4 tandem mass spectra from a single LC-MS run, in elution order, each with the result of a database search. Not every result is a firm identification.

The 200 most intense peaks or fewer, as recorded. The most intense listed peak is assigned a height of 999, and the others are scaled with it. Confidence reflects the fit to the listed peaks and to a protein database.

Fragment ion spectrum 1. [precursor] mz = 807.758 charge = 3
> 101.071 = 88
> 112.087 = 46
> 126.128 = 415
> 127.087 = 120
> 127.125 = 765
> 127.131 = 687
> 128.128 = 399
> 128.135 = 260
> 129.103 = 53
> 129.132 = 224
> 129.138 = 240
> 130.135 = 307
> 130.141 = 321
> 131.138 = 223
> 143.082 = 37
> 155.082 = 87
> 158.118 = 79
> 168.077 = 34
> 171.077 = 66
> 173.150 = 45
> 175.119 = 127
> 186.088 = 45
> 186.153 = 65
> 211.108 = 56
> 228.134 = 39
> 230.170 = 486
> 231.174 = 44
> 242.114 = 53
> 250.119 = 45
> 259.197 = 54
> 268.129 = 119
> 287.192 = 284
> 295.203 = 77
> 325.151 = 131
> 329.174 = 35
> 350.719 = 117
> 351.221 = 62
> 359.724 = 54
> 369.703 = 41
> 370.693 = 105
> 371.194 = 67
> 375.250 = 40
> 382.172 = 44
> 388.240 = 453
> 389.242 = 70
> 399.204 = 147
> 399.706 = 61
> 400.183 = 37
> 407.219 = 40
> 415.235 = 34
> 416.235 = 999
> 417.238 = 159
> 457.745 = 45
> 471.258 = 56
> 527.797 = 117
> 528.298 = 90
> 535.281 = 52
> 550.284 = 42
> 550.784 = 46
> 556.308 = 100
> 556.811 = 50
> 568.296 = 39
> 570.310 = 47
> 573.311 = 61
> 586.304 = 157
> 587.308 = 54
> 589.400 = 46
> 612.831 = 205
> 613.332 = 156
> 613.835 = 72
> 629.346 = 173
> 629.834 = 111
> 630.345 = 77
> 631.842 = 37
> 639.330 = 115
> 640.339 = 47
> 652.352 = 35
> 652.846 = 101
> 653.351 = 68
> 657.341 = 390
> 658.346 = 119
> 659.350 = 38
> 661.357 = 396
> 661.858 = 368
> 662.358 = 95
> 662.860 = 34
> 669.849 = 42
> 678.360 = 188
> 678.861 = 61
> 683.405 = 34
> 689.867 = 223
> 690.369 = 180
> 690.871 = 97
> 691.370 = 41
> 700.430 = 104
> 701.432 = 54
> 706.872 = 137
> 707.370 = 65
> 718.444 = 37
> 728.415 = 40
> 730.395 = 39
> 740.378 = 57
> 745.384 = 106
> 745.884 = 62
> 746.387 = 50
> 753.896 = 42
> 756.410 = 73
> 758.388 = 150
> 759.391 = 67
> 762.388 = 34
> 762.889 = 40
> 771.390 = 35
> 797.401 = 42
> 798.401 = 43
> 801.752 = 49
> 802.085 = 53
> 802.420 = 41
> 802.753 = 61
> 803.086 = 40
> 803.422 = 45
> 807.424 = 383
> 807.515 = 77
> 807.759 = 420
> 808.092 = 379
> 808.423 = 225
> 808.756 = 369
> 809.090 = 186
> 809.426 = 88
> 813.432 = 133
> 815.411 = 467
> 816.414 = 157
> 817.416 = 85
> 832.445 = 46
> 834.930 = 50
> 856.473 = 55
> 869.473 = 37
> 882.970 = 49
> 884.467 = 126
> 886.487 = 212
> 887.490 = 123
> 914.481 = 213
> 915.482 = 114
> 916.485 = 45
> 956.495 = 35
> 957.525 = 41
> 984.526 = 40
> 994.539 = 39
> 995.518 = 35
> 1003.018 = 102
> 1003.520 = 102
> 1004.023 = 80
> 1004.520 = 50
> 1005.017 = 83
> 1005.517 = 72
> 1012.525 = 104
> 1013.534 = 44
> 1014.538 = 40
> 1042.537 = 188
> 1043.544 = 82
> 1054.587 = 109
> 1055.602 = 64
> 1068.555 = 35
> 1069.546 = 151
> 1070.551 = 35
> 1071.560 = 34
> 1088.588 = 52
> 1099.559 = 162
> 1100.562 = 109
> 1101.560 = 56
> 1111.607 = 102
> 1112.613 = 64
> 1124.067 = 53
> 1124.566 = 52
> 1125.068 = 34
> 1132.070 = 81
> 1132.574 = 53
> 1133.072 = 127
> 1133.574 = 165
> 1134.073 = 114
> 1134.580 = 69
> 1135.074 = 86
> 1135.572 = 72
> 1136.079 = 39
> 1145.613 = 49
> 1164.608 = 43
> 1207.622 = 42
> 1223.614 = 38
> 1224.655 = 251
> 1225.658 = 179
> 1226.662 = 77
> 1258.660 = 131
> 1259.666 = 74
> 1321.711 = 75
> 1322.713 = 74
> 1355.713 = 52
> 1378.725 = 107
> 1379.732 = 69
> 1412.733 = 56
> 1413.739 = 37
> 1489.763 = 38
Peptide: not identified

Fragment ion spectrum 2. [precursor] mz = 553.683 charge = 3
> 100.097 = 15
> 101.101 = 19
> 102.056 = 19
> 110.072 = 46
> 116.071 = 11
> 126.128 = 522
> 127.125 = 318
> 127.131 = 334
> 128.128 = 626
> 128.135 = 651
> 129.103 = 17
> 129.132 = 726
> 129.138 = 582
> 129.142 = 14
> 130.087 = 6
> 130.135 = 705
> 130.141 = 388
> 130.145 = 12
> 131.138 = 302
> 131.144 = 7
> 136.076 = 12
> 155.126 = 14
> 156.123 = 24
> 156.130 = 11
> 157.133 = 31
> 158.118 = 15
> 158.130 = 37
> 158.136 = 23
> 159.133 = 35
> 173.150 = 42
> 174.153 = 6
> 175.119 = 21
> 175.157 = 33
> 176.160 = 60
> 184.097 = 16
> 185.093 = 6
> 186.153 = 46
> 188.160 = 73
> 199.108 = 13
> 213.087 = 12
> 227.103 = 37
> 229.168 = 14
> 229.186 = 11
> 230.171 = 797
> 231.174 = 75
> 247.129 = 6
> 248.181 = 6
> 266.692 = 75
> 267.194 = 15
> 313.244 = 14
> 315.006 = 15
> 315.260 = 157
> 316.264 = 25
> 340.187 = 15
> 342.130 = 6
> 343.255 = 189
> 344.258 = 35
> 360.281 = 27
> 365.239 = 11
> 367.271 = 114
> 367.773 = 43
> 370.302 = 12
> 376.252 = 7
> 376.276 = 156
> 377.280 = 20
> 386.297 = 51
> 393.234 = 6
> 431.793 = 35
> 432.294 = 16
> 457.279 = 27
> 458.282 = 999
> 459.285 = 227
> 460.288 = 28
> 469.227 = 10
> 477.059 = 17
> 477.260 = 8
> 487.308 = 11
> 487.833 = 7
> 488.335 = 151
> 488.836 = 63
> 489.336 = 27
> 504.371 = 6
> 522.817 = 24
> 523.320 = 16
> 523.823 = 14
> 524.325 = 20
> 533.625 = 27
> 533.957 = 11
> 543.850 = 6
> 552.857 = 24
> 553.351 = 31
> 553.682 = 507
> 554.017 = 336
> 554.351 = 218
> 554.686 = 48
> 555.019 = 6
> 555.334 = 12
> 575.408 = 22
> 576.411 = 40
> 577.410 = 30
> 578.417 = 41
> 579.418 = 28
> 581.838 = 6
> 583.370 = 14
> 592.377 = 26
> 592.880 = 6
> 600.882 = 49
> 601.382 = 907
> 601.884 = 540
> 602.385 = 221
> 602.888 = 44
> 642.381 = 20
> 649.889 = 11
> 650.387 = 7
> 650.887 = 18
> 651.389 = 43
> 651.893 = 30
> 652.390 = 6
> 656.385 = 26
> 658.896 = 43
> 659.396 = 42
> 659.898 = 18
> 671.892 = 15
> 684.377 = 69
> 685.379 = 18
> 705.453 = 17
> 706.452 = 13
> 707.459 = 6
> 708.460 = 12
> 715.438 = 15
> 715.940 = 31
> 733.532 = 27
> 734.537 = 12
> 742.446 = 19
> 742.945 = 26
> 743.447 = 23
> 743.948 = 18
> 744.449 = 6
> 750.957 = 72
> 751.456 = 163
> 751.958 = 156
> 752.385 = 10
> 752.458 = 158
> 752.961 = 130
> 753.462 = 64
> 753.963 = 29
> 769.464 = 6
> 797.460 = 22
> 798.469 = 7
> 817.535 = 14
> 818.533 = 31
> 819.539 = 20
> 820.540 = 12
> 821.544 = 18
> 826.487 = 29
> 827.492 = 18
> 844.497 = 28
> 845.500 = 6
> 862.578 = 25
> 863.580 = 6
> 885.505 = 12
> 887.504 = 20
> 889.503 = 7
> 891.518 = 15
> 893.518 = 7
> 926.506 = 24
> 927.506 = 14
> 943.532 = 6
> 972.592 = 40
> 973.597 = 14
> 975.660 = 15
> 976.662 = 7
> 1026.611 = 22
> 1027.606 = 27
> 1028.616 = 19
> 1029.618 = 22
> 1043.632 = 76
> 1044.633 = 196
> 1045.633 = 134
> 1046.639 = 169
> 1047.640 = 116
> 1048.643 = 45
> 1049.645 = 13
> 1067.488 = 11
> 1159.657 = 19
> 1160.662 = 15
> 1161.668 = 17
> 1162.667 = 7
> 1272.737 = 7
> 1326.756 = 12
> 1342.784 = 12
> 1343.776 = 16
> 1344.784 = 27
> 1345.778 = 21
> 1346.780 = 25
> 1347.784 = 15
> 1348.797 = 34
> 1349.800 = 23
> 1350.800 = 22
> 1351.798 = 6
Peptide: [TMT6plex]-IDPELEK[TMT6plex]K[TMT6plex]
Probability: 99%
What each peak is: {"458.282": "b2", "601.382": "y6^2+", "230.171": "intact tag", "129.132": "tag reporter", "130.135": "tag reporter", "128.135": "tag reporter", "128.128": "tag reporter", "129.138": "tag reporter", "601.884": "y6^2+ M+1", "126.128": "tag reporter", "553.682": "prec^3+", "130.141": "tag reporter", "554.017": "prec^3+ M+1", "127.131": "tag reporter", "127.125": "tag reporter", "131.138": "tag reporter", "459.285": "b2 M+1", "602.385": "y6^2+ M+2", "554.351": "prec^3+ M+2", "343.255": "b1", "315.260": "a1", "376.276": "y1", "488.335": "y4^2+", "367.271": "y2^2+", "231.174": "intact tag M+1", "684.377": "b4", "488.836": "y4^2+ M+1", "554.686": "prec^3+ M+3", "602.888": "y6^2+ M+3", "658.896": "y7^2+", "367.773": "y2^2+ M+1", "659.396": "y7^2+ M+1", "227.103": "internal PE", "431.793": "y3^2+", "344.258": "b1 M+1", "826.487": "internal PELEK[TMT6plex]", "460.288": "b2 M+2", "489.336": "y4^2+ M+2", "733.532": "y2", "656.385": "a4", "592.377": "y6-H2O^2+", "862.578": "y3", "316.264": "a1 M+1", "926.506": "b6", "797.460": "b5", "377.280": "y1 M+1", "642.381": "b7^2+", "102.056": "imm E", "659.898": "y7^2+ M+2", "827.492": "internal PELEK[TMT6plex] M+1", "685.379": "b4 M+1", "432.294": "y3^2+ M+1", "340.187": "internal PEL", "975.660": "y4", "129.142": "tag reporter", "927.506": "b6 M+1", "199.108": "internal PE-CO", "213.087": "internal DP", "130.145": "tag reporter", "555.334": "b3", "734.537": "y2 M+1", "649.889": "y7-H2O^2+", "487.308": "internal EK[TMT6plex]", "469.227": "internal PELE", "131.144": "tag reporter", "650.387": "y7-H2O^2+ M+1", "976.662": "y4 M+1", "798.469": "b5 M+1", "342.130": "internal DPE", "592.880": "y6-H2O^2+ M+1", "769.464": "a5", "185.093": "internal DP-CO", "543.850": "y5-H2O^2+", "863.580": "y3 M+1"}

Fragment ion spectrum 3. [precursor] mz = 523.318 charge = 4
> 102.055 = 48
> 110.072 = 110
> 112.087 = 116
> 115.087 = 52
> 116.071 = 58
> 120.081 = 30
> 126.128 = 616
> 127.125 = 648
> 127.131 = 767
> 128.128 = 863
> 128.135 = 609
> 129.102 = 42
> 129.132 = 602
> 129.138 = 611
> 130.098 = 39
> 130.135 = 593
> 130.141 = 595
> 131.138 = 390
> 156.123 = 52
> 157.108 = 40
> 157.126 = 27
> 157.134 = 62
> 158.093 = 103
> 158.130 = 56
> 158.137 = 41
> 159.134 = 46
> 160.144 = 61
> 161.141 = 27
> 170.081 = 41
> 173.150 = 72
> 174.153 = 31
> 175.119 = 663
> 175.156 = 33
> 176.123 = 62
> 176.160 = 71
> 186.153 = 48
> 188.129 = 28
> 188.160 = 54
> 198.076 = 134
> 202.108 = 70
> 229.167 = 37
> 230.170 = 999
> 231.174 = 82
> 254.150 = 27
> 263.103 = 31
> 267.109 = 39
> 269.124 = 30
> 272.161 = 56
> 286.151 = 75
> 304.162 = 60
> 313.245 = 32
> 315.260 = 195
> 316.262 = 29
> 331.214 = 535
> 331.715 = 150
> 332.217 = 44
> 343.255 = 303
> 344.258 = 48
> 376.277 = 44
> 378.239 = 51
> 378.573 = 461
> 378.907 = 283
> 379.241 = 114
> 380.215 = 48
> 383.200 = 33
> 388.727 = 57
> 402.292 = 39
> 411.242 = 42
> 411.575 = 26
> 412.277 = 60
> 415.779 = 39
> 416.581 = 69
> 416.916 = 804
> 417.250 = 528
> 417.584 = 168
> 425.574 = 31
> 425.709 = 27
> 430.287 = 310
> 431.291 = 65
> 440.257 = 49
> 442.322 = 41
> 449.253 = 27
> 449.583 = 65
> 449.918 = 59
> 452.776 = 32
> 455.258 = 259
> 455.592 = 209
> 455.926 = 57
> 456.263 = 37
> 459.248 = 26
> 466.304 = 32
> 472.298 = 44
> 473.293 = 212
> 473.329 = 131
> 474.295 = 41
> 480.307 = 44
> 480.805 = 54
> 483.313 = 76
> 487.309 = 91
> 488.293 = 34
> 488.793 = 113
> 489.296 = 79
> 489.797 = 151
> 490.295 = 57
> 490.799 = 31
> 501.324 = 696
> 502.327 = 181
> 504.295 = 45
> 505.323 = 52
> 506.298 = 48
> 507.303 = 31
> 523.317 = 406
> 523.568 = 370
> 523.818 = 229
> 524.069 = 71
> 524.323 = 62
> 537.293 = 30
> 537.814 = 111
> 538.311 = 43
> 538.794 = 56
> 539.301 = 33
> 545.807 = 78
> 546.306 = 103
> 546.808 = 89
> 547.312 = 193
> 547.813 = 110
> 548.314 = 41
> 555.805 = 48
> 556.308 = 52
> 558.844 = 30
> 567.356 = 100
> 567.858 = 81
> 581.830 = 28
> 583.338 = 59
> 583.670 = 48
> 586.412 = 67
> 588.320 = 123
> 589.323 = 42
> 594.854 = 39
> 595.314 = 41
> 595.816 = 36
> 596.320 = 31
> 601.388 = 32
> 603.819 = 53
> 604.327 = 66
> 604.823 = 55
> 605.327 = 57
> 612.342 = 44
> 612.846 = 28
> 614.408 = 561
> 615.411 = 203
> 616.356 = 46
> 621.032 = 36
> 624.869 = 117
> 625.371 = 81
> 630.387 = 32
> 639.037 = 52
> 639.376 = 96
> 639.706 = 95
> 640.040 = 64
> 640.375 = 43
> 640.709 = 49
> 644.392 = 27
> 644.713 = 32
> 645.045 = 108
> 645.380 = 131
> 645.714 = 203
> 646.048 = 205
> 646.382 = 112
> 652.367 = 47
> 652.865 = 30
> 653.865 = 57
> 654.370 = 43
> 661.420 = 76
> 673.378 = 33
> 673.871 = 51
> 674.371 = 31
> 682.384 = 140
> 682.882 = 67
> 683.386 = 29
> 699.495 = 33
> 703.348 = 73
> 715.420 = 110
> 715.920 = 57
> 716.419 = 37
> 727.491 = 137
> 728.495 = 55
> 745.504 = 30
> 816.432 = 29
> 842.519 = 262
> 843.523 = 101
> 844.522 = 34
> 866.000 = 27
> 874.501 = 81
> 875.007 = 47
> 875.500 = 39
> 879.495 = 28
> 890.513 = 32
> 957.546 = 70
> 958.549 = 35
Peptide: [TMT6plex]-ISALLDDK[TMT6plex]DK[TMT6plex]ER
Probability: 99%
What each peak is: {"230.170": "intact tag", "128.128": "tag reporter", "416.916": "y6^3+", "127.131": "tag reporter", "501.324": "b3", "175.119": "y1", "127.125": "tag reporter", "126.128": "tag reporter", "129.138": "tag reporter", "128.135": "tag reporter", "129.132": "tag reporter", "130.141": "tag reporter", "130.135": "tag reporter", "614.408": "b4", "331.214": "y3^2+", "417.250": "y6^3+ M+1", "378.573": "y5^3+", "523.317": "prec^4+", "131.138": "tag reporter", "523.568": "prec^4+ M+1", "430.287": "b2", "343.255": "b1", "378.907": "y5^3+ M+1", "842.519": "b6", "455.258": "y7^3+", "523.818": "prec^4+ M+2", "473.293": "internal DK[TMT6plex]", "455.592": "y7^3+ M+1", "615.411": "b4 M+1", "315.260": "a1", "502.327": "b3 M+1", "417.584": "y6^3+ M+2", "331.715": "y3^2+ M+1", "682.384": "y7^2+", "727.491": "b5", "473.329": "a3", "588.320": "internal DDK[TMT6plex]", "624.869": "y6^2+", "112.087": "imm R-NH3", "379.241": "y5^3+ M+2", "715.420": "b9^2+", "158.093": "y1-NH3", "843.523": "b6 M+1", "567.356": "y5^2+", "639.376": "b11^3+", "639.706": "b11^3+ M+1", "487.309": "internal K[TMT6plex]E", "231.174": "intact tag M+1", "625.371": "y6^2+ M+1", "874.501": "y11^2+", "567.858": "y5^2+ M+1", "483.313": "b3-H2O", "661.420": "y3", "286.151": "y2-H2O", "703.348": "internal DDK[TMT6plex]D", "524.069": "prec^4+ M+3", "957.546": "b7", "586.412": "a4", "682.882": "y7^2+ M+1", "431.291": "b2 M+1", "640.040": "b11^3+ M+2", "176.123": "y1 M+1", "304.162": "y2", "412.277": "b2-H2O", "583.338": "y11^3+", "715.920": "b9^2+ M+1", "388.727": "y4^2+", "455.926": "y7^3+ M+2", "272.161": "internal SAL", "728.495": "b5 M+1", "673.871": "y7-NH3^2+", "344.258": "b1 M+1", "102.055": "imm E", "380.215": "y4-NH3^2+", "583.670": "y11^3+ M+1", "875.007": "y11^2+ M+1", "616.356": "y6-NH3^2+", "332.217": "y3^2+ M+2", "640.375": "b11^3+ M+3", "589.323": "internal DDK[TMT6plex] M+1", "474.295": "internal DK[TMT6plex] M+1", "157.108": "y1-H2O", "402.292": "a2", "716.419": "b9^2+ M+2", "456.263": "y7^3+ M+3", "958.549": "b7 M+1", "844.522": "b6 M+2", "673.378": "y7-H2O^2+", "699.495": "a5", "674.371": "y7-NH3^2+ M+1", "558.844": "y5-NH3^2+", "316.262": "a1 M+1", "683.386": "y7^2+ M+2", "644.392": "y3-NH3", "254.150": "internal SAL-H2O"}

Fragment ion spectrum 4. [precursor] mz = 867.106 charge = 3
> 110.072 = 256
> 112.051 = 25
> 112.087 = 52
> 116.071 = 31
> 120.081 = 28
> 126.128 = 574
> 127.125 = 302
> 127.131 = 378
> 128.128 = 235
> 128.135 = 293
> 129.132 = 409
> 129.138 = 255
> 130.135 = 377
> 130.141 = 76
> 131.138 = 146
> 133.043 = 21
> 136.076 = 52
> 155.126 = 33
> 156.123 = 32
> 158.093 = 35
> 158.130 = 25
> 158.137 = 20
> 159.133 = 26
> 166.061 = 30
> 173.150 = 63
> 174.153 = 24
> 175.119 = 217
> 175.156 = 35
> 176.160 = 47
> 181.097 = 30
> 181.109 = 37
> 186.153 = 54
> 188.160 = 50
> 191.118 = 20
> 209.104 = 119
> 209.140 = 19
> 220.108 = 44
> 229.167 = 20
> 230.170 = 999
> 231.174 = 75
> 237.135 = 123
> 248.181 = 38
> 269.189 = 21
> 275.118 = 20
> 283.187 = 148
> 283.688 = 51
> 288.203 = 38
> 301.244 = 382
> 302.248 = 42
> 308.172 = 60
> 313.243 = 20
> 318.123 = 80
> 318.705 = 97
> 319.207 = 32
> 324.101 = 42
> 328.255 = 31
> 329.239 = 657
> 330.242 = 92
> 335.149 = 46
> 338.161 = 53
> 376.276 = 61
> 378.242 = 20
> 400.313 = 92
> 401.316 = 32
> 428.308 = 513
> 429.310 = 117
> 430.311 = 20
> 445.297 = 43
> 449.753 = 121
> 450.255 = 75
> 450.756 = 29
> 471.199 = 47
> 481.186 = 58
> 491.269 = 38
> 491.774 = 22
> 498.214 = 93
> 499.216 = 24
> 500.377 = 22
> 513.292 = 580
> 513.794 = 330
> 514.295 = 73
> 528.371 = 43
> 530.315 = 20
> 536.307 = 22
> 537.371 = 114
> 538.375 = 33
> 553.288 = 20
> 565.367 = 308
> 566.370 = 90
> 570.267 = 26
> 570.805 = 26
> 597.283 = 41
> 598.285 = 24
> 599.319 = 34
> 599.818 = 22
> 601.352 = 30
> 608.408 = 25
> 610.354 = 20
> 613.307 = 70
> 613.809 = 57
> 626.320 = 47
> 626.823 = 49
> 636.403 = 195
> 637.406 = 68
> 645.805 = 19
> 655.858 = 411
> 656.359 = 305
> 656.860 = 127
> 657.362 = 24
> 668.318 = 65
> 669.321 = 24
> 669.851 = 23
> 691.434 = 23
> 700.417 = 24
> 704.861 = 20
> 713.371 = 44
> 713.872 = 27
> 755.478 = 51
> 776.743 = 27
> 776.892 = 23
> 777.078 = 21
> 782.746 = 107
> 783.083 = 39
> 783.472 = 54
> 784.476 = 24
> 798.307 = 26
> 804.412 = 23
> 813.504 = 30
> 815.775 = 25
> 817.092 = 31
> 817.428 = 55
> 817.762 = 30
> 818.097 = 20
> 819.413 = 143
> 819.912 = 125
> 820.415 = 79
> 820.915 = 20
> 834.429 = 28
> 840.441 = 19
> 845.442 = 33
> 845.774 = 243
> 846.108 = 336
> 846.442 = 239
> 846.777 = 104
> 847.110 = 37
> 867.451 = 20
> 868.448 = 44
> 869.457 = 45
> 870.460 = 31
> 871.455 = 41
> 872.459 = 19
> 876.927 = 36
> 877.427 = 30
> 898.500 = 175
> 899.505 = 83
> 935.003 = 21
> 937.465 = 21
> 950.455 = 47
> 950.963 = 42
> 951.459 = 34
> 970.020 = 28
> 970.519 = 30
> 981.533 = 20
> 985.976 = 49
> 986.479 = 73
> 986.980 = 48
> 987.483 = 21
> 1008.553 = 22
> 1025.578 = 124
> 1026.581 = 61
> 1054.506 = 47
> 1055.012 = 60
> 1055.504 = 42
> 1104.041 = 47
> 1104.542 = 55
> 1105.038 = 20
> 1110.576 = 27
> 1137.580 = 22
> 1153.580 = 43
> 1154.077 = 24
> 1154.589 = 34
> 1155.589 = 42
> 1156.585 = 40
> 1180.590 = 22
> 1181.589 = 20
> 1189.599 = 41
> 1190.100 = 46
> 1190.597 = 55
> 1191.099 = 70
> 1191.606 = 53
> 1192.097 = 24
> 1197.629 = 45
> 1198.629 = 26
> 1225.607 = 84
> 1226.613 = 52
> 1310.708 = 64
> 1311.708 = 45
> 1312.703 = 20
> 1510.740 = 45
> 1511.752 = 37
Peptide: [TMT6plex]-VVHAFDM[Oxidation]EDLGDK[TMT6plex]AVYC[Carbamidomethyl]R
Probability: 99%
What each peak is: {"230.170": "intact tag", "329.239": "b1", "513.292": "y6^2+", "126.128": "tag reporter", "428.308": "b2", "655.858": "y9^2+", "129.132": "tag reporter", "301.244": "a1", "127.131": "tag reporter", "130.135": "tag reporter", "846.108": "prec-CH4SO^3+ M+1", "513.794": "y6^2+ M+1", "565.367": "b3", "656.359": "y9^2+ M+1", "127.125": "tag reporter", "128.135": "tag reporter", "110.072": "imm H", "129.138": "tag reporter", "845.774": "prec-CH4SO^3+", "846.442": "prec-CH4SO^3+ M+2", "128.128": "tag reporter", "175.119": "y1", "636.403": "b4", "898.500": "b6", "283.187": "b3^2+", "131.138": "tag reporter", "656.860": "y9^2+ M+2", "1025.578": "y6", "237.135": "internal VH", "449.753": "b6^2+", "209.104": "internal HA", "429.310": "b2 M+1", "537.371": "a3", "846.777": "prec-CH4SO^3+ M+3", "318.705": "b4^2+", "498.214": "y3", "400.313": "a2", "330.242": "b1 M+1", "566.370": "b3 M+1", "1225.607": "b9-CH4SO", "899.505": "b6 M+1", "318.123": "y2-NH3", "130.141": "tag reporter", "231.174": "intact tag M+1", "450.255": "b6^2+ M+1", "514.295": "y6^2+ M+2", "637.406": "b4 M+1", "668.318": "y5", "1310.708": "y9", "1026.581": "y6 M+1", "308.172": "internal VHA", "481.186": "y3-NH3", "783.472": "b5", "1226.613": "b9-CH4SO M+1", "112.087": "imm R-NH3", "136.076": "imm Y", "755.478": "a5", "283.688": "b3^2+ M+1", "471.199": "internal HAFD", "335.149": "y2", "1311.708": "y9 M+1", "1510.740": "b12-CH4SO", "1197.629": "y8", "713.371": "y10^2+", "528.371": "internal K[TMT6plex]AV", "302.248": "a1 M+1", "324.101": "internal YC[Carbamidomethyl]", "597.283": "y4", "181.109": "internal HA-CO", "1511.752": "b12-CH4SO M+1", "158.093": "y1-NH3", "599.319": "y8^2+", "538.375": "a3 M+1", "401.316": "a2 M+1", "319.207": "b4^2+ M+1", "601.352": "internal GDK[TMT6plex]A", "450.756": "b6^2+ M+2", "120.081": "imm F", "713.872": "y10^2+ M+1", "1110.576": "b8-CH4SO", "1198.629": "y8 M+1", "570.805": "y7^2+", "608.408": "a4", "657.362": "y9^2+ M+3", "499.216": "y3 M+1", "669.321": "y5 M+1", "784.476": "b5 M+1", "598.285": "y4 M+1", "691.434": "internal K[TMT6plex]AVY", "1180.590": "y8-NH3", "1008.553": "y6-NH3", "599.818": "y8^2+ M+1", "133.043": "imm C(cam)", "430.311": "b2 M+2", "1312.703": "y9 M+2", "530.315": "internal GDK[TMT6plex]", "981.533": "b7-CH4SO", "1181.589": "y8-NH3 M+1", "704.861": "y10-NH3^2+", "209.140": "internal VH-CO"}

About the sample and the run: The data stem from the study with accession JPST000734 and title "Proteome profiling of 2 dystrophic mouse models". Material from Mus musculus was analysed. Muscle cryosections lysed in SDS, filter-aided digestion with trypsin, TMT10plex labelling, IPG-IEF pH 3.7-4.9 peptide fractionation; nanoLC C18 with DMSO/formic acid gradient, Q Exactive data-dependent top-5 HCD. Sample details: strain: C57BL/6 background; material: tibialis anterior muscle; health: mixed: healthy and Duchenne muscular dystrophy models; time: 16 weeks of age; multiplexed genotypes: wild type, mdx, mdx52 (3 mice each); fraction: IEF fraction 65. Digestion: trypsin. Instrument: Q Exactive, HCD.